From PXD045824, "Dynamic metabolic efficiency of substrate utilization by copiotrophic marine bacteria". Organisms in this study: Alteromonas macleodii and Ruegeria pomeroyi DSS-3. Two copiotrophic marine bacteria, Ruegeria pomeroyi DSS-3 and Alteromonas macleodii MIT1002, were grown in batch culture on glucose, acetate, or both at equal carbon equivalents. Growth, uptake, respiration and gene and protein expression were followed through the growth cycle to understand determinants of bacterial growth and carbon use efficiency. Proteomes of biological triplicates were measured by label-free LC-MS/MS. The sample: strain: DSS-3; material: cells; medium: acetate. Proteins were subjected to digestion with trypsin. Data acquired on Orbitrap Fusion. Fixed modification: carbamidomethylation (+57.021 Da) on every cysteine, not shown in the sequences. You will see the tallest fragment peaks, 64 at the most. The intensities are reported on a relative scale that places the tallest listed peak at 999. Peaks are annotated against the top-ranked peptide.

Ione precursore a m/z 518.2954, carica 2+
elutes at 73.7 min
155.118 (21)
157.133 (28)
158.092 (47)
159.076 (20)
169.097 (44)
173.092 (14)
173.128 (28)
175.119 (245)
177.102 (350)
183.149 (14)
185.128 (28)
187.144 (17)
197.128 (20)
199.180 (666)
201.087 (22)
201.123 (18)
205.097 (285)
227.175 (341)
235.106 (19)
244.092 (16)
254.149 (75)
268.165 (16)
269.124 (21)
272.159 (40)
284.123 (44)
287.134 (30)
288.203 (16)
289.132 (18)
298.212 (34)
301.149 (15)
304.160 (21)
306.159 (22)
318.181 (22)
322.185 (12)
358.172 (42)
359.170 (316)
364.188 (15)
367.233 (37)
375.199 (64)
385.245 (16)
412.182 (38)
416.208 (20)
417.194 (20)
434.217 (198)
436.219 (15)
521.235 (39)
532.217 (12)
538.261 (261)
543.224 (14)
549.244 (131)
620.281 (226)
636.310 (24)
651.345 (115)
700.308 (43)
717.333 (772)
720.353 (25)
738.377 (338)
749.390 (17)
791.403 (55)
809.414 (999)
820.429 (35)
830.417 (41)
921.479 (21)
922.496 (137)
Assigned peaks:
175.119 → y1
304.160 → y2
375.199 → y3
538.261 → y4
651.345 → y5
738.377 → y6
809.414 → y7
922.496 → y8
227.175 → b2
298.212 → b3
385.245 → b4
158.092 → y1-NH3
287.134 → y2-NH3
358.172 → y3-NH3
521.235 → y4-NH3
791.403 → y7-H2O
367.233 → b4-H2O
199.180 → a2
157.133 → LA-CO internal
159.076 → AS internal
173.092 → AE-CO internal
173.128 → SI-CO internal
185.128 → LA internal
201.087 → AE internal
201.123 → SI internal
235.106 → YA internal
254.149 → LAS-H2O internal
272.159 → LAS internal
364.188 → SIY internal
Top hit: LLASIYAER (99%)
Modifications: none | Error: +0.2 ppm | Intensity explained: 57% | Bonds covered: 8 of 8 | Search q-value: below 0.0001 | From protein: Uncharacterized protein (SPO1996, Q5LRX5) | Location: 99-107 | Measured neutral mass: 1034.576 Da
Probable second peptide in the scan: GFLPADQMR, 2+, precursor 517.76. Ions: b2 205.097, y2 306.159, b3 318.181, y3 434.217, y4 549.244, y5 620.281, y6 717.333, y7 830.417